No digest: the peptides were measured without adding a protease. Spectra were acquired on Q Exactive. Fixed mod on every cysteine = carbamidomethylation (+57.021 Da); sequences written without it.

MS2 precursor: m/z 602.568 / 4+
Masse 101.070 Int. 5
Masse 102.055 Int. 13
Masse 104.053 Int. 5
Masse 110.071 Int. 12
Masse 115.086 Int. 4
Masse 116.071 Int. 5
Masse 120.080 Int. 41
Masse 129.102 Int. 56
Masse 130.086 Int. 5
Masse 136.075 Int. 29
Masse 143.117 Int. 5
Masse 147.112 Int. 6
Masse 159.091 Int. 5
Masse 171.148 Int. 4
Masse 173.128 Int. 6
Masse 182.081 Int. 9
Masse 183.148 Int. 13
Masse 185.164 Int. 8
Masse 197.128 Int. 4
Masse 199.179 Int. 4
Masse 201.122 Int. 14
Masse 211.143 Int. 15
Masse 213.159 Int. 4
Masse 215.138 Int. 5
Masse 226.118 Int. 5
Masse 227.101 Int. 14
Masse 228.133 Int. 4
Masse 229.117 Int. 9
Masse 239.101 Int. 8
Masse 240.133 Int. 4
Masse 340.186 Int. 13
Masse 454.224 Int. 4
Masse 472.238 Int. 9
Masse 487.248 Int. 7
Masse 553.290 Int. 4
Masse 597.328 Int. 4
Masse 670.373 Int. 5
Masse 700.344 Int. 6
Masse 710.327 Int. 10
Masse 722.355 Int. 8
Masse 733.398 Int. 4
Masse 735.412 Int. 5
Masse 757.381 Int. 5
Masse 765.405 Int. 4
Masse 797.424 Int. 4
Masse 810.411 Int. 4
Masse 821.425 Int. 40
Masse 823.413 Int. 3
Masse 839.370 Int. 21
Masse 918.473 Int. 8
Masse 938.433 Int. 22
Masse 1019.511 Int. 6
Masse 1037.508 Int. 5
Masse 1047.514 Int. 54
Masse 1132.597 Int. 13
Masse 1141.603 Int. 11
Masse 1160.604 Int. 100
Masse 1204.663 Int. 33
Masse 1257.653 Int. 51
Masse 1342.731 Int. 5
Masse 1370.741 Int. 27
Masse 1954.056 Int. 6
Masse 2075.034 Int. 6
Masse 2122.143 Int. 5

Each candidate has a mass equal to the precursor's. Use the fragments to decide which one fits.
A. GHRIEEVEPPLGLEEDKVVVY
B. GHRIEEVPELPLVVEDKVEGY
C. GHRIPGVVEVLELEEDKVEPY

Candidate B: GHRIEEVPELPLVVEDKVEGY. Matches (b and y ions) = 5 for A, 14 for B and 1 for C.

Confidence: near certain, 99%
Peak labels:
y1	182.081
y2	239.101
y6	710.327
y7	839.370
y8	938.433
y9	1037.508
b6	722.355
b7	821.425
b8	918.473
b9	1047.514
b10	1160.604
b11	1257.653
b12	1370.741
b13^2+	735.412
y9-H2O	1019.511
y10-H2O	1132.597
y12-H2O	1342.731
LP-CO internal	183.148
LV-CO internal	185.164
VP internal	197.128
EV-CO internal	201.122
LP internal	211.143
LV internal	213.159
PE internal	227.101
EV internal	229.117
PEL internal	340.186
VEDK internal	472.238
immonium E	102.055
immonium H	110.071
immonium Y	136.075